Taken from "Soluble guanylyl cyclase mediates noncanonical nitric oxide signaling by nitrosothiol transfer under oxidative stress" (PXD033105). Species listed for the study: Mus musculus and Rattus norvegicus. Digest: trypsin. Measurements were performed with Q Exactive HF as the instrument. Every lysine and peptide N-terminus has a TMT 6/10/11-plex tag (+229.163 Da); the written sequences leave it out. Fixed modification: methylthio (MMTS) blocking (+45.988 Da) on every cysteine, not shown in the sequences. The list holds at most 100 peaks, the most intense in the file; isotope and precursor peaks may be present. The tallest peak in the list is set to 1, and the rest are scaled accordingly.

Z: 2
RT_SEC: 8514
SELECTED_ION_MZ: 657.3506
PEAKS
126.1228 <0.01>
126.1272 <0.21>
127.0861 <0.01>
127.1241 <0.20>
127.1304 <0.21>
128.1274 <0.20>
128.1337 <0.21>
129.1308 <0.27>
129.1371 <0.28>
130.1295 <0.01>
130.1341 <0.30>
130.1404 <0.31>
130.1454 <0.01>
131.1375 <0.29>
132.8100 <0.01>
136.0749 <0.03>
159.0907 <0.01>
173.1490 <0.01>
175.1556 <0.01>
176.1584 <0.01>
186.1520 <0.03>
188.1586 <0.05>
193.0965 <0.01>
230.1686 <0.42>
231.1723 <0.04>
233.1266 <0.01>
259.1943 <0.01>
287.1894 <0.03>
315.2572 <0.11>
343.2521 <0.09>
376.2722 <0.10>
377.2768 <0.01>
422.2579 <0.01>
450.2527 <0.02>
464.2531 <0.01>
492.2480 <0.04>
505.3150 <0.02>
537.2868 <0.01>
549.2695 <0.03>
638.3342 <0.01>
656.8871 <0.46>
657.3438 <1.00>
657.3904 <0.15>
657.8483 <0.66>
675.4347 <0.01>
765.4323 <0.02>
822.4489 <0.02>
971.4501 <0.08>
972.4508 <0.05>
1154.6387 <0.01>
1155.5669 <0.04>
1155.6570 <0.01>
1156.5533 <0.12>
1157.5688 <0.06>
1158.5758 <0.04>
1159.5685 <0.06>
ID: LCGPYEK
Confidence: firm
Modifications: only the fixed ones
Error: -4.5 ppm
Neutral mass: 1312.687 Da
Order not fixed by the main ion series: P4-Y5
Interpreted peaks: reporter ion = 126.1228; reporter ion = 126.1272; reporter ion = 127.1241; reporter ion = 127.1304; reporter ion = 128.1274; reporter ion = 128.1337; reporter ion = 129.1308; reporter ion = 129.1371; reporter ion = 130.1295; reporter ion = 130.1341; reporter ion = 130.1404; reporter ion = 130.1454; reporter ion = 131.1375; Imm-Y = 136.0749; whole tag = 230.1686; whole tag M+1 = 231.1723; a1 = 315.2572; b1 = 343.2521; y1 = 376.2722; y1 M+1 = 377.2768; a2 = 464.2531; b2 = 492.2480; y2 = 505.3150; b3 = 549.2695; y4 = 765.4323; y5 = 822.4489; y6 = 971.4501; y6 M+1 = 972.4508